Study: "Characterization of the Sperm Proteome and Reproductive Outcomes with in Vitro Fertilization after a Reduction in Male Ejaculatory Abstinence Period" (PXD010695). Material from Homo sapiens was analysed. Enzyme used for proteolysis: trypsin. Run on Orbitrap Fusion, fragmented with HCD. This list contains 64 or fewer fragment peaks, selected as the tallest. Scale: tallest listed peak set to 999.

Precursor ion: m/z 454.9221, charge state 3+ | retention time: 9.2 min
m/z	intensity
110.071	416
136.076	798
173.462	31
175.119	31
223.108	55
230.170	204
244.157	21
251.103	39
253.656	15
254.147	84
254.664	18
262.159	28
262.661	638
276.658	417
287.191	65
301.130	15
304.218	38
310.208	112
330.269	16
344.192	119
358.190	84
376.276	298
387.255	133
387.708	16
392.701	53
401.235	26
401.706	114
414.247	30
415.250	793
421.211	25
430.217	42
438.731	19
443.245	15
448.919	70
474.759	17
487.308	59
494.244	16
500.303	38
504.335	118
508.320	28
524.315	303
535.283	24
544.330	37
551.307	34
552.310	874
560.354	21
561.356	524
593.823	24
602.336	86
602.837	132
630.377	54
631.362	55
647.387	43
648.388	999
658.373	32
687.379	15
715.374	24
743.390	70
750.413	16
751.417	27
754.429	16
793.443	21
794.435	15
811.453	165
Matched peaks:
m/z 110.071: imm. H
m/z 136.076: imm. Y
m/z 223.108: internal YS-CO
m/z 230.170: tag ion
m/z 244.157: y2-NH3²⁺
m/z 251.103: internal YS
m/z 276.658: b3²⁺
m/z 287.191: b1
m/z 301.130: internal HY
m/z 358.190: b4²⁺
m/z 376.276: y1
m/z 387.255: a2
m/z 392.701: b5-H2O²⁺
m/z 401.706: b5²⁺
m/z 415.250: b2
m/z 421.211: b6-H2O²⁺
m/z 430.217: b6²⁺
m/z 448.919: prec-H2O³⁺
m/z 474.759: y6²⁺
m/z 487.308: y2-NH3
m/z 494.244: b7²⁺
m/z 504.335: y2
m/z 524.315: a3
m/z 535.283: b3-NH3
m/z 544.330: y3-NH3
m/z 552.310: b3
m/z 561.356: y3
m/z 630.377: y4-H2O
m/z 631.362: y4-NH3
m/z 648.388: y4
m/z 687.379: a4
m/z 715.374: b4
m/z 793.443: y5-H2O
m/z 811.453: y5
Assignment: [+229.1629]-GQHYSGQK[+229.1629]
ID confidence: very strong, 99%
Chemical formula: C54[13C]8H97N15[15N]2O17
Error: -0.9 ppm
Share of listed intensity explained: 79%
Bonds covered: 7 of 7
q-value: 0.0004
Protein's organism: Homo sapiens
Neutral mass: 1361.744 Da